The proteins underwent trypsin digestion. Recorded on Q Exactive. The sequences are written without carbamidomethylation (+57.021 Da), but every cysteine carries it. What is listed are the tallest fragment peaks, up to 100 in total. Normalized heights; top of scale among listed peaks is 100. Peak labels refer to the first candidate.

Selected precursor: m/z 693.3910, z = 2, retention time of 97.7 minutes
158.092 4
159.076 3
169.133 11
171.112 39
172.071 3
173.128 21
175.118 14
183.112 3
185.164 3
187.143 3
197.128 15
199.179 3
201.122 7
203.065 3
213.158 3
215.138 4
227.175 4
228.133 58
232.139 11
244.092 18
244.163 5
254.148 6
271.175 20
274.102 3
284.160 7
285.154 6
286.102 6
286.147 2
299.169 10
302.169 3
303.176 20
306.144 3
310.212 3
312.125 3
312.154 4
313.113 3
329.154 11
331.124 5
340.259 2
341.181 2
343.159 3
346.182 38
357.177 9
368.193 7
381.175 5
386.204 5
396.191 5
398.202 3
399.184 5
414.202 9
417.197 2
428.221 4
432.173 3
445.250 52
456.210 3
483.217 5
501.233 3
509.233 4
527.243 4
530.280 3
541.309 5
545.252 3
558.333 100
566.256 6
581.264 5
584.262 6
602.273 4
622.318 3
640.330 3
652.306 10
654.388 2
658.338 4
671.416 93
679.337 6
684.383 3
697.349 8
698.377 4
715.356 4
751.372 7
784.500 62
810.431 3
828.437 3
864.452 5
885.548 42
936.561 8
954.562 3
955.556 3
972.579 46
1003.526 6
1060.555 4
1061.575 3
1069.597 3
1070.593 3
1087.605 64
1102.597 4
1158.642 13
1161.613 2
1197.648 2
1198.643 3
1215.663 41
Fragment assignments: y1-NH3 (158.092) | b2 (171.112) | internal NG (172.071) | y1 (175.118) | internal LV-CO (185.164) | internal TL-CO (187.143) | internal TL-H2O (197.128) | internal LI-CO (199.179) | internal DS (203.065) | internal LV (213.158) | internal TL (215.138) | internal LI (227.175) | b3 (228.133) | y2 (232.139) | internal GAD (244.092) | a4 (271.175) | internal ADS (274.102) | internal STL-H2O (284.160) | b4 (299.169) | internal STL (302.169) | y3-NH3 (329.154) | internal GADS (331.124) | internal LIL (340.259) | y3 (346.182) | internal LGAD (357.177) | internal DSTL (417.197) | y4-NH3 (428.221) | y4 (445.250) | b6-H2O (483.217) | b6 (501.233) | y5-NH3 (541.309) | y5 (558.333) | b7-H2O (584.262) | b7 (602.273) | y6-NH3 (654.388) | y6 (671.416) | parent-H2O 2+ (684.383) | b8-H2O (697.349) | b8 (715.356) | y7 (784.500) | b9-H2O (810.431) | b9 (828.437) | y8 (885.548) | y9-H2O (954.562) | y9-NH3 (955.556) | y9 (972.579) | y10-H2O (1069.597) | y10-H2O isotope (1070.593) | y10 (1087.605) | y11 (1158.642) | y12-H2O (1197.648) | y12-NH3 (1198.643) | y12 (1215.663)
ID: GLGADSTLILVNGR [0.99]
Mods: none
Chemical formula: C59H104N18O20
Error: +0.0 ppm
Intensity explained: 78%
Bond coverage: 12 of 13
Neutral mass: 1384.767 Da
Order taken from the database: G1-L2